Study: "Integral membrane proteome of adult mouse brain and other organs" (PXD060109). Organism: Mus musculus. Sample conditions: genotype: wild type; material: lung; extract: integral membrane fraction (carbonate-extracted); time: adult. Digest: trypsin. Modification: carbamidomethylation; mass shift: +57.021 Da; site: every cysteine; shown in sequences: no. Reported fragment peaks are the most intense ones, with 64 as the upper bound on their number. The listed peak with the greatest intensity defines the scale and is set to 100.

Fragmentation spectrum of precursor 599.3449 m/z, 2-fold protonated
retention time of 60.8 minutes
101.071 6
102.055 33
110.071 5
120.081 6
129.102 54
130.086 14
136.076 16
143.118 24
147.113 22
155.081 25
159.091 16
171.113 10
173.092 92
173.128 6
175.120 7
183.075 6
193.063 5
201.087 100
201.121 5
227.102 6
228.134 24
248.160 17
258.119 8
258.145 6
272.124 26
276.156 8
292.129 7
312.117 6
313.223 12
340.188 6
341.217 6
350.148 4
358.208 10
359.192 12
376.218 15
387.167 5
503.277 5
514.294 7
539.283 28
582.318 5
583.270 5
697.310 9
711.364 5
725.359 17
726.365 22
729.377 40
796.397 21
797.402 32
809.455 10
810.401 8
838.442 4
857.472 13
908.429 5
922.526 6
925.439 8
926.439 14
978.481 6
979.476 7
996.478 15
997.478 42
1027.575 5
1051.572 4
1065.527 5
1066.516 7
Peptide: GLGLKPENLEK, 0.99
Mods: none; Chemical formula: C53H92N14O17; Theoretical neutral mass: 1196.6765 Da; Error: -1.0 ppm; Matched intensity: 32%; Protein: Lysophosphatidylcholine acyltransferase 1 (Lpcat1, Q3TFD2); Location: 340-350; Residues whose order the peaks leave open: G1-L2, P6-E7
Interpreted peaks: [(102.055, "Imm-E"), (129.102, "y1-H2O"), (130.086, "y1-NH3"), (143.118, "a2"), (147.113, "y1"), (171.113, "b2"), (228.134, "b3"), (258.145, "y2-H2O"), (276.156, "y2"), (313.223, "a4"), (341.217, "b4"), (503.277, "y4"), (514.294, "y9²⁺"), (583.270, "int(PENLE)"), (711.364, "y6-H2O"), (729.377, "y6"), (809.455, "b8"), (857.472, "y7"), (922.526, "b9"), (1027.575, "y9"), (1051.572, "b10")]
Further peaks fit a co-eluting peptide: AEAEAWYQTK [z=2] - b2 201.087, y2 248.160, b3 272.124, y3 376.218, y4 539.283, y5 725.359, y6 796.397, y7 925.439, y8 996.478